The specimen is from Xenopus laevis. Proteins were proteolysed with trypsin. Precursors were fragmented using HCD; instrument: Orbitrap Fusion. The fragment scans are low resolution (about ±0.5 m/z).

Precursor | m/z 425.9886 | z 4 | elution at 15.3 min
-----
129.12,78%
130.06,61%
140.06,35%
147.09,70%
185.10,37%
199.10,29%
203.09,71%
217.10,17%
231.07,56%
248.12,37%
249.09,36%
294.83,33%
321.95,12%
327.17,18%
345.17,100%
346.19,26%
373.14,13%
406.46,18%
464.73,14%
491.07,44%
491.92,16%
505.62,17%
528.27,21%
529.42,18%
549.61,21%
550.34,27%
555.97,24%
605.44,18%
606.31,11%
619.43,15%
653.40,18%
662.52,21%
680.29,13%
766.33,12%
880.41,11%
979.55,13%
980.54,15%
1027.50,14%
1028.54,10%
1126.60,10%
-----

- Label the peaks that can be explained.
  129.12 y1-H2O+, 147.09 y1+, 203.09 a2+, 231.07 b2+, 248.12 y2+, 327.17 y3-H2O+, 345.17 y3+, 491.07 y13+++, 605.44 y11++, 653.40 y12-H2O++, 662.52 y12++

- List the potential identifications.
  TEFNLRKPEAAVPTK
Probability correct: 99%